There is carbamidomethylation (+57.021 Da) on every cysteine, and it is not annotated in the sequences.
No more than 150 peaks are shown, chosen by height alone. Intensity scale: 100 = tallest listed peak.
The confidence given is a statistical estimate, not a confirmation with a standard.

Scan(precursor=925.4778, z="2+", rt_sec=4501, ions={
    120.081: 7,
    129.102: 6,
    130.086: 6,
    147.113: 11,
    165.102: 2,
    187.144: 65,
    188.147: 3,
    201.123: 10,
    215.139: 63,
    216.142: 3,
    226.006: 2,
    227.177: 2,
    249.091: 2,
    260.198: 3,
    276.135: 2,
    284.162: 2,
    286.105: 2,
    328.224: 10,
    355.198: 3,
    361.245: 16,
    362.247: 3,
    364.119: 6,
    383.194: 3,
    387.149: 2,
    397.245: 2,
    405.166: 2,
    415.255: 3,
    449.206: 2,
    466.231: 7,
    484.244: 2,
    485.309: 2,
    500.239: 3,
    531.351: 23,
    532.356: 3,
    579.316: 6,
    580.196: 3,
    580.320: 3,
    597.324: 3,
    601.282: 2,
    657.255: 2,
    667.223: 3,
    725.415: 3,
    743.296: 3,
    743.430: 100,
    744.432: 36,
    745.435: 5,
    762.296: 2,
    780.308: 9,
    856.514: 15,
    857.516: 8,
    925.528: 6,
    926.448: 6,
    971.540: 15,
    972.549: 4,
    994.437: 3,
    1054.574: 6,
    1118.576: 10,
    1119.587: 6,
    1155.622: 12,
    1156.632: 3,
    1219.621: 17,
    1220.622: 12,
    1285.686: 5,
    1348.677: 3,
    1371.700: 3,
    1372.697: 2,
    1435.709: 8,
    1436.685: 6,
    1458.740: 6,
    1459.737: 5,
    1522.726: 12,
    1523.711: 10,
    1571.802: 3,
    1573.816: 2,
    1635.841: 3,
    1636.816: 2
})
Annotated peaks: y1-H2O 129.102; y1-NH3 130.086; y1 147.113; a2 187.144; a2 M+1 188.147; internal LS 201.123; b2 215.139; b2 M+1 216.142; internal IL 227.177; internal TM[+15.9949] 249.091; y2 260.198; b3 328.224; y3 361.245; y3 M+1 362.247; internal TM[+15.9949]D 364.119; internal IPDG 383.194; b4-H2O 397.245; b4 415.255; internal PDGIT 484.244; y5 531.351; y5 M+1 532.356; internal PDGITI 597.324; y7-H2O 725.415; y7 743.430; y7 M+1 744.432; y7 M+2 745.435; y8 856.514; y8 M+1 857.516; y9 971.540; y9 M+1 972.549; b9 994.437; y10-CH4SO 1054.574; y10 1118.576; y10 M+1 1119.587; y11-CH4SO 1155.622; y11-CH4SO M+1 1156.632; y11 1219.621; y11 M+1 1220.622; y12 1348.677; y13-CH4SO 1371.700; y13-CH4SO M+1 1372.697; y13 1435.709; y14-CH4SO 1458.740; y14-CH4SO M+1 1459.737; y14 1522.726
Peptide candidates:
1. TILSSETM[+15.9949]DIPDGITIK (very strong, 99%)
Modified residues: oxidation on M8; Calculated monoisotopic mass: 1848.9390 Da; Error: +1.1 ppm; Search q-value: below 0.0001; Observed mass: 1848.941 Da; Residues the ladder does not order: T1-I2, P11-D12, G13-I14

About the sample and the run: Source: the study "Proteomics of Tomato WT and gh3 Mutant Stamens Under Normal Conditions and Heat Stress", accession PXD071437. The origin of the sample is Solanum lycopersicum. Conditions of this sample: strain: Micro-Tom; material: stamens from 10 mm floral buds. Proteolysis: trypsin. Acquisition instrument: Q Exactive.